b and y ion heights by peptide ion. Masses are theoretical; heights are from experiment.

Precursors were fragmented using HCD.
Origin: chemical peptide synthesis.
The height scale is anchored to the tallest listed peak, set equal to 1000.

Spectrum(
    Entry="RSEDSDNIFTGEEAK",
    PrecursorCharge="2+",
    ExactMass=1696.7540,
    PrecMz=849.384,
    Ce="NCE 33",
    peaks={1551.656: (165, "b14"), 1480.619: (363, "b13"), 1351.576: (361, "b12"), 1222.533: (194, "b11"), 1210.559: (172, "y11"), 1165.512: (288, "b10"), 1064.464: (702, "b9"), 1008.500: (174, "y9"), 917.396: (1000, "b8"), 894.457: (27, "y8"), 804.312: (753, "b7"), 781.373: (433, "y7"), 690.269: (787, "b6"), 676.292: (31, "b12++"), 634.304: (507, "y6"), 583.260: (131, "b10++"), 575.242: (59, "b5"), 533.257: (485, "y5"), 532.736: (87, "b9++"), 488.210: (752, "b4"), 476.235: (126, "y4"), 459.202: (134, "b8++"), 402.660: (62, "b7++"), 391.190: (57, "y7++"), 373.183: (127, "b3"), 347.193: (292, "y3"), 244.140: (23, "b2"), 218.150: (851, "y2"), 147.113: (521, "y1")}
)

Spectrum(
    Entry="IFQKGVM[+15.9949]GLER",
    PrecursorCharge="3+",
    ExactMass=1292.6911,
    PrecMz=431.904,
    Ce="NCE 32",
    peaks={1033.546: (13, "y9"), 905.487: (503, "y8"), 777.392: (1000, "y7"), 720.371: (116, "y6"), 673.403: (14, "b6"), 621.302: (372, "y5"), 590.811: (366, "y10++"), 517.277: (88, "y9++"), 474.267: (695, "y4"), 453.247: (701, "y8++"), 417.246: (75, "y3"), 389.218: (18, "b3"), 311.155: (32, "y5++"), 304.162: (154, "y2"), 261.160: (120, "b2"), 175.119: (369, "y1")}
)

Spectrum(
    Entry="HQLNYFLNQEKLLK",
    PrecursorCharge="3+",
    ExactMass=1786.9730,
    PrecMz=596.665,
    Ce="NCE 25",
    peaks={1415.707: (5, "b11"), 1409.779: (7, "y11"), 1295.736: (8, "y10"), 1287.612: (39, "b10"), 1158.569: (14, "b9"), 1132.672: (49, "y9"), 1030.510: (42, "b8"), 985.604: (261, "y8"), 916.468: (192, "b7"), 872.520: (522, "y7"), 825.964: (284, "y13++"), 821.441: (195, "b13++"), 803.383: (604, "b6"), 764.899: (318, "b12++"), 761.935: (338, "y12++"), 758.477: (182, "y6"), 708.357: (26, "b11++"), 705.393: (57, "y11++"), 656.315: (1000, "b5"), 648.372: (48, "y10++"), 644.309: (32, "b10++"), 630.419: (184, "y5"), 579.788: (50, "b9++"), 566.840: (87, "y9++"), 515.759: (28, "b8++"), 501.376: (111, "y4"), 493.306: (174, "y8++"), 493.252: (361, "b4"), 458.737: (61, "b7++"), 436.764: (275, "y7++"), 402.195: (172, "b6++"), 379.742: (40, "y6++"), 379.209: (54, "b3"), 373.281: (90, "y3"), 328.661: (138, "b5++"), 266.125: (307, "b2"), 260.197: (140, "y2"), 251.192: (12, "y4++"), 247.130: (27, "b4++"), 147.113: (397, "y1")}
)

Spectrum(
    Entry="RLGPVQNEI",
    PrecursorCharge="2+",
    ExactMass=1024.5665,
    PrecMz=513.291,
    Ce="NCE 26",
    peaks={894.479: (661, "b8"), 765.437: (582, "b7"), 756.389: (30, "y7"), 699.367: (22, "y6"), 651.394: (1000, "b6"), 523.335: (911, "b5"), 503.246: (57, "y4"), 447.743: (676, "b8++"), 424.267: (25, "b4"), 383.222: (268, "b7++"), 375.187: (102, "y3"), 327.214: (129, "b3"), 326.200: (119, "b6++"), 270.192: (123, "b2"), 262.171: (45, "b5++"), 261.145: (50, "y2"), 212.637: (32, "b4++"), 132.102: (262, "y1")}
)